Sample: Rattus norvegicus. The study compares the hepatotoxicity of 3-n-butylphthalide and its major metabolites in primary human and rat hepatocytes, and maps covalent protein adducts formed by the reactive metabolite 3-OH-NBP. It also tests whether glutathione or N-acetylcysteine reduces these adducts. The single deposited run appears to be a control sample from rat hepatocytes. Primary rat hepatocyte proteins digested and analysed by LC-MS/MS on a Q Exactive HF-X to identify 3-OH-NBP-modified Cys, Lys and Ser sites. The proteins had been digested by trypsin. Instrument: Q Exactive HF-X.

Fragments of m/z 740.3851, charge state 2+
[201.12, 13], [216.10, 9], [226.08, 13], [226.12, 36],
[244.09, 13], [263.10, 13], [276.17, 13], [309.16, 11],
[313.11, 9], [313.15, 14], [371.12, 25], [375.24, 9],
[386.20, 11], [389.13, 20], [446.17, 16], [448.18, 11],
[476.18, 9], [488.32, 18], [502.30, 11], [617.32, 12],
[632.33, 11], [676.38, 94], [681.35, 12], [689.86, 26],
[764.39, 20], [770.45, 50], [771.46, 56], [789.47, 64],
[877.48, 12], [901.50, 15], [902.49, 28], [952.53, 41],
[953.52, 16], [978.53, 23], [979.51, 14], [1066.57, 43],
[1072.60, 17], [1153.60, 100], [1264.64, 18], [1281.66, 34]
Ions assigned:
y2 +TR	276.17
y3 +V	375.24
y4 +L	488.32
y6 +GM	676.38
y7 +L	789.47
y8 +Y	952.53
y9 +N	1066.57
y10 +S	1153.60
y11 +Q	1281.66
y12++ +P	689.86
y7-H2O	771.46
y11-NH3	1264.64
y11-H2O++	632.33
y12-NH3++	681.35
b3-H2O	309.16
int. QS	216.10
int. PQ	226.12
int. PQS	313.15
First choice: TPQSNYLGMLVTR
Confidence in the match: high
Modified residues: none
Error: +0.3 ppm
Intensity explained: 62%
Taxon: Rattus norvegicus
Observed mass: 1478.756 Da
Specificity: one end was not made by the enzyme